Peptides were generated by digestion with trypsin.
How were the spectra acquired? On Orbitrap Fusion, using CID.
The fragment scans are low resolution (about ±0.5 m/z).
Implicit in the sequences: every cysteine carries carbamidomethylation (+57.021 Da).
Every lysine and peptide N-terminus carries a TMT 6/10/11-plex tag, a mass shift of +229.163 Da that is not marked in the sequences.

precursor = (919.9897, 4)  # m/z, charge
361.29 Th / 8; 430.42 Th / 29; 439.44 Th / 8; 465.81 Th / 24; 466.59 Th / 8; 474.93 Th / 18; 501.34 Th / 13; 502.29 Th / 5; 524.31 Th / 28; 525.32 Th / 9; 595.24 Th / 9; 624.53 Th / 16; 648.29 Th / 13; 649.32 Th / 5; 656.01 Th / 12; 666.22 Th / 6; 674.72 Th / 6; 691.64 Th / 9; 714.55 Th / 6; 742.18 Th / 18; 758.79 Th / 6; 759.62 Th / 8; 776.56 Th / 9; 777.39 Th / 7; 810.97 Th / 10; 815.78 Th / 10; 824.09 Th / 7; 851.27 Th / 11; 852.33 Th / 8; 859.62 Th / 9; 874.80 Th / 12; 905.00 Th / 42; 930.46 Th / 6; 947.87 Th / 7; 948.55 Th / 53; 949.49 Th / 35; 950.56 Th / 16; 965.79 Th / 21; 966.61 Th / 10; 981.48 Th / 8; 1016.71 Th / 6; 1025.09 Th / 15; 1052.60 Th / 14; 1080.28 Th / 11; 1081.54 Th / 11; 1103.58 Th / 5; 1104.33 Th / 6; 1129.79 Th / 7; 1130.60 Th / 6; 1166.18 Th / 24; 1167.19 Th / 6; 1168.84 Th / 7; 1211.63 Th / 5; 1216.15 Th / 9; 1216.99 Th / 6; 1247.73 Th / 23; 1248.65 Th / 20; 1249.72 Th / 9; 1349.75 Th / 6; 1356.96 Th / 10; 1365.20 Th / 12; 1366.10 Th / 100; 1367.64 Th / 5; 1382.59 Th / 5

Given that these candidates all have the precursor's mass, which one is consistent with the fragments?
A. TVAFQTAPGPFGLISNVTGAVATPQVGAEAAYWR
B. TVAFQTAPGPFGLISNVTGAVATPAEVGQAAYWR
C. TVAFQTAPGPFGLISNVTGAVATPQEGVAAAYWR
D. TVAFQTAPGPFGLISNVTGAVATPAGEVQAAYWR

Candidate B: TVAFQTAPGPFGLISNVTGAVATPAEVGQAAYWR. b and y ions matched: 19 for A, 21 for B, 19 for C and 19 for D.

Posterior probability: 0.99
Ions assigned:
ion	m/z
b7	948.55
b7 isotope	949.49
b2	430.42
y3	524.31
y23 2+	1166.18
y11	1247.73
b17 2+	965.79
y11 isotope	1248.65
b7 2+	474.93
y11 2+	624.53
b3	501.34
b4 or y5-H2O	648.29
y27 2+	1365.20
y17 2+	874.80
b20 2+	1080.28
y21 2+	1081.54
y7	851.27
b5	776.56
y4	595.24
b23 2+	1216.15
y3 isotope	525.32
y2	361.29
y7 isotope	852.33
y16 2+	824.09
b21 2+	1129.79
y5	666.22
b7-H2O	930.46
b3 isotope	502.29